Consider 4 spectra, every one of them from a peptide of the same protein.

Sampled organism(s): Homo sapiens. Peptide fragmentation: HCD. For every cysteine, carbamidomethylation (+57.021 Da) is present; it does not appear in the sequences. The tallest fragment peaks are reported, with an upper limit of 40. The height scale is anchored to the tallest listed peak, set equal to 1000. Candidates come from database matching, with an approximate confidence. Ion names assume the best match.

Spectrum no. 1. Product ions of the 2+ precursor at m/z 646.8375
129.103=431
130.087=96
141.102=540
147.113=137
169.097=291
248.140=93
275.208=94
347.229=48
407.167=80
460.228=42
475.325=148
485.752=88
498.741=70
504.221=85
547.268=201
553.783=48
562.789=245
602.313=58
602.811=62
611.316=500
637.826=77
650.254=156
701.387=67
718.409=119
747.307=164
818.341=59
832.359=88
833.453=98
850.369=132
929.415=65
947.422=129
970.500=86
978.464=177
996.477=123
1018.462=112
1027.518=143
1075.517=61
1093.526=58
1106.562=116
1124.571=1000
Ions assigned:
- 147.113: y1
- 275.208: y2
- 475.325: y4
- 718.409: y6
- 970.500: y8
- 485.752: y8++
- 1027.518: y9
- 1124.571: y10
- 562.789: y10++
- 611.316: y11++
- 169.097: b2
- 460.228: b5
- 818.341: b8
- 1018.462: b10
- 129.103: y1-H2O
- 130.087: y1-NH3
- 701.387: y6-NH3
- 1106.562: y10-H2O
- 553.783: y10-H2O++
- 602.313: y11-H2O++
- 248.140: b3-H2O
- 141.102: a2
- 637.826: precursor-H2O++
- 407.167: internal-PGHD
- 504.221: internal-PPGHD
- 650.254: internal-PGHDQD
- 602.811: y11-H2O++ 13C
ID: APPGHDQDSLKK (0.90)

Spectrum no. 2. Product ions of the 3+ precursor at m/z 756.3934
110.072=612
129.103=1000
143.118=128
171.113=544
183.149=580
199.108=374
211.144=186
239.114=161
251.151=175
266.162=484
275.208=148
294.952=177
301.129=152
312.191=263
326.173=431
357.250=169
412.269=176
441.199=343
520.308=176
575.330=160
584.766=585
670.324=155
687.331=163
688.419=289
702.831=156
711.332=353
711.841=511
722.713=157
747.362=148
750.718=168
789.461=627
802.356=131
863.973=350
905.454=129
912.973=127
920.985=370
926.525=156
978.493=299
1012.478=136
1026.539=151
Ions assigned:
- 275.208: y2
- 412.269: y3
- 575.330: y4
- 688.419: y5
- 789.461: y6
- 926.525: y7
- 520.308: y8++
- 920.985: y16++
- 978.493: y17++
- 722.713: y19+++
- 199.108: b2
- 312.191: b3
- 129.103: y1-H2O
- 1026.539: y18-NH3++
- 171.113: a2
- 750.718: precursor-NH3+++
- 326.173: internal-PLD
- 441.199: internal-PLDD
- 110.072: immonium H
ID: TPLDDGASKLDDLHTLYHKK (0.99)

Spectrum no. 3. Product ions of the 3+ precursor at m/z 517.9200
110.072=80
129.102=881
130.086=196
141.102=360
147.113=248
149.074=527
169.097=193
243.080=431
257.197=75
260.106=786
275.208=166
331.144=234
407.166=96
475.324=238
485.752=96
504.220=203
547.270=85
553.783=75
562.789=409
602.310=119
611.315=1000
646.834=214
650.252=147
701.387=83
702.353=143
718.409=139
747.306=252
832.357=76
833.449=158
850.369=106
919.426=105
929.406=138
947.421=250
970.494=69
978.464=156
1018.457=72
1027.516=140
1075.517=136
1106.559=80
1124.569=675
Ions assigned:
- 147.113: y1
- 275.208: y2
- 475.324: y4
- 718.409: y6
- 970.494: y8
- 485.752: y8++
- 1027.516: y9
- 1124.569: y10
- 562.789: y10++
- 611.315: y11++
- 646.834: y12++
- 260.106: b2
- 331.144: b3
- 129.102: y1-H2O
- 130.086: y1-NH3
- 257.197: y2-H2O
- 701.387: y6-NH3
- 1106.559: y10-H2O
- 553.783: y10-H2O++
- 602.310: y11-H2O++
- 702.353: y13-NH3++
- 243.080: b2-NH3
- 141.102: internal-AP-CO
- 169.097: internal-AP
- 407.166: internal-PGHD
- 504.220: internal-PPGHD
- 650.252: internal-PGHDQD
- 110.072: immonium H
ID: MQAPPGHDQDSLKK (0.90)

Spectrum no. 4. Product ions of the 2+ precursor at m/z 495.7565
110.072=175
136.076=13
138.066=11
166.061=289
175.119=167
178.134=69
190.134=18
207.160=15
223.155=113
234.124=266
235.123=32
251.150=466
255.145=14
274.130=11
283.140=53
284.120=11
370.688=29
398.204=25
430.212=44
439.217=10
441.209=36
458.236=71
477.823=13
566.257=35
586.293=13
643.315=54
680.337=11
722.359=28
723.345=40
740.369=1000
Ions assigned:
- 175.119: y1
- 458.236: y4
- 586.293: y5
- 643.315: y6
- 740.369: y7
- 370.688: y7++
- 439.217: y8++
- 251.150: b2
- 441.209: y4-NH3
- 722.359: y7-H2O
- 723.345: y7-NH3
- 430.212: y8-H2O++
- 223.155: a2
- 283.140: internal-PGQ
- 566.257: internal-PGQPAD
- 110.072: immonium H
ID: IHPGQPADR (0.90)

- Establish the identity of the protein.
  Golgi-associated PDZ and coiled-coil motif-containing protein (GOPC, Q9HD26).

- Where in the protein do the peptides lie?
  MQAPPGHDQDSLKK (266-279), APPGHDQDSLKK (268-279), IHPGQPADR (318-326), TPLDDGASKLDDLHTLYHKK (441-460).

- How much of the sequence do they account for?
  A total of 43 of 462 residues (9%).